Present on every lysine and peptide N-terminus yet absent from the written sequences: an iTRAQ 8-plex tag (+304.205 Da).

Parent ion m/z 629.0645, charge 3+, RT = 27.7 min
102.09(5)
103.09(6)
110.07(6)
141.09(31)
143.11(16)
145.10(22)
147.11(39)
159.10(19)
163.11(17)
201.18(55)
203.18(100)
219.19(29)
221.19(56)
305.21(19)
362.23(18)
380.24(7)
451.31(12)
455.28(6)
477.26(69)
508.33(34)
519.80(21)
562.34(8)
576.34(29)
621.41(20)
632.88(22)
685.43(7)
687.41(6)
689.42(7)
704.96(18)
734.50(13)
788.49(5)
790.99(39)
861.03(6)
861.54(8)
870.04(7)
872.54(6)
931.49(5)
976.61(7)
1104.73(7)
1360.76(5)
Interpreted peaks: 305.21 cleaved tag | 362.23 b1 | 451.31 y1 | 455.28 b3^2 | 477.26 b2 | 508.33 y2 | 519.80 b4^2 | 576.34 b5^2 | 621.41 y3 | 632.88 b6^2 | 689.42 b7^2 | 704.96 y7^2 | 734.50 y4 | 976.61 y6
Interpretation: GDKELLIGK, very strong, 99%
Modified residues: only the fixed ones
Molecular formula: C64[13C]21H149N20[15N]3O23
Explained intensity: 36%
Backbone bonds with an ion: 8 of 8
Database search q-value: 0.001
Residues whose order the peaks leave open: none

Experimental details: Sample details: organism: Mus musculus; strain: C57BL/6; material: circulating small extracellular vesicles from blood; extract: ultracentrifugation-purified small extracellular vesicles, tryptic peptides; diet: control diet and high fat diet samples mixed (iTRAQ). The proteins had been digested by trypsin. The instrument was Q Exactive.